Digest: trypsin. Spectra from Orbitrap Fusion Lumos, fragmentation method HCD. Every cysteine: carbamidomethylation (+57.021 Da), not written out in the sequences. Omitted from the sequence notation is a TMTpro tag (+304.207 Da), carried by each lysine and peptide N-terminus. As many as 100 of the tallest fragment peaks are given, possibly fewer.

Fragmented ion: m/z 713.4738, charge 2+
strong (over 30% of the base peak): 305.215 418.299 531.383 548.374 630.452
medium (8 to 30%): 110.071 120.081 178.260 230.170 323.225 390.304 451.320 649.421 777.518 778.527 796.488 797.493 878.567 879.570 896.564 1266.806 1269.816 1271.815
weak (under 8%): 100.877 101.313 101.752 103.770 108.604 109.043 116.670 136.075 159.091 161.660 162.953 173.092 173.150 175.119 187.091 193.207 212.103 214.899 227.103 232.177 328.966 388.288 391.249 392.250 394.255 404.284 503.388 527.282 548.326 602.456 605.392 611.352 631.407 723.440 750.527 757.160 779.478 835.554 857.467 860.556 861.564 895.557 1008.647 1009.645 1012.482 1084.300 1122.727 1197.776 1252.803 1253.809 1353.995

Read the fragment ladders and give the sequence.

The precursor appears at m/z 713.4738 with charge 2+; its neutral mass is 1424.933 Da.

y series, reading in from the C-terminus, initial value water plus a proton (19.018):
y1 451.320: +432.302 = K(+304.21)
y2 548.374: +97.054 = P
y3 649.421: +101.047 = T
y4 796.488: +147.067 = F
y5 895.557: +99.069 = V
y6 1008.647: +113.090 = L/I
Intact peptide (MH+) less the final y ion: 417.29 = L/I with the terminal +304.21

b ions, from the N-terminus, starting at a proton (1.007):
b1 418.299: +417.292 = L/I with the terminal +304.21
b2 531.383: +113.084 = L/I
b3 630.452: +99.069 = V
b4 777.518: +147.066 = F
b5 878.567: +101.049 = T
Between the last b ion and the whole peptide (MH+ - H2O): 529.36 = tentatively K(+304.21) + P, order unknown

We match the spectrum to LIVFTPK, calculated mass 1424.925 Da. These steps cannot tell L from I.

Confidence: 99%
Peak labels:
* 120.08 = imm F
* 305.22 = tag ion
* 390.30 = a1
* 418.30 = b1
* 451.32 = y1
* 503.39 = a2
* 531.38 = b2
* 548.37 = y2
* 602.46 = a3
* 630.45 = b3
* 631.41 = y3-H2O
* 649.42 = y3
* 777.52 = b4
* 796.49 = y4
* 860.56 = b5-H2O
* 861.56 = b5-H2O 13C
* 878.57 = b5
* 895.56 = y5
* 1008.65 = y6